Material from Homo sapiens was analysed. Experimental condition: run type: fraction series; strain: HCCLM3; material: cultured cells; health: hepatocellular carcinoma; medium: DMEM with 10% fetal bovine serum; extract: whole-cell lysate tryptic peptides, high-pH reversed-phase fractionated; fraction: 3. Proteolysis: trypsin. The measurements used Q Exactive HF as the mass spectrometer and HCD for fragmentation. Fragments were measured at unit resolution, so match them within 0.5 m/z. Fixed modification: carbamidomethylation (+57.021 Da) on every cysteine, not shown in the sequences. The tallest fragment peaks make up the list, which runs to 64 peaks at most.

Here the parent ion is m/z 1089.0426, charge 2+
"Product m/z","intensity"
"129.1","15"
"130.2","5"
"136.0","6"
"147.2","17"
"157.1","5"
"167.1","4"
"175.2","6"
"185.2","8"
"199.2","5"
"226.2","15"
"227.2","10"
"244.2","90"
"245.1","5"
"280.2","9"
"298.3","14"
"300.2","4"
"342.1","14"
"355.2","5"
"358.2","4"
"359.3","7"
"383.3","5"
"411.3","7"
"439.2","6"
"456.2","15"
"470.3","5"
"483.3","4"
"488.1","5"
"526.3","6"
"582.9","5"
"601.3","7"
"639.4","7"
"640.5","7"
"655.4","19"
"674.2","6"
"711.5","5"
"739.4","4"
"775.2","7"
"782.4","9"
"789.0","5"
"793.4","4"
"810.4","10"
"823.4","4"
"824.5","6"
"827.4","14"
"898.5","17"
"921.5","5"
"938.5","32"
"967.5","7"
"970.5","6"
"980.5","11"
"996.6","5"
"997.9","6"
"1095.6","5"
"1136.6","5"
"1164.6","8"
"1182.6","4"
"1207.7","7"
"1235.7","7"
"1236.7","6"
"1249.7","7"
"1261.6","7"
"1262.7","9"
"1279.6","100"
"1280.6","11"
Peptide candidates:
1. SPDRPWAKPEDPSLLEDPK, probability 99%
Formula: C97H149N25O32
Precursor mass error: -4.3 ppm
Matched intensity: 65%
Bonds covered: 13 of 18
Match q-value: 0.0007
Neutral mass: 2176.071 Da
Termini: one end was not made by the enzyme
Residues the ladder does not order: S1-P2, P5-W6, P9-E10, P12-L14
Peaks accounted for:
147.2 → y1
244.2 → y2
359.3 → y3
488.1 → y4
601.3 → y5
898.5 → y8
185.2 → b2
300.2 → b3
456.2 → b4
739.4 → b6
810.4 → b7
938.5 → b8
1164.6 → b10
1279.6 → b11
129.1 → y1-18
226.2 → y2-18
342.1 → y3-17
470.3 → y4-18
996.6 → y9-17
167.1 → b2-18
439.2 → b4-17
793.4 → b7-17
921.5 → b8-17
1261.6 → b11-18
1262.7 → b11-17
157.1 → a2
782.4 → a7
1136.6 → a10
1280.6 → b11+i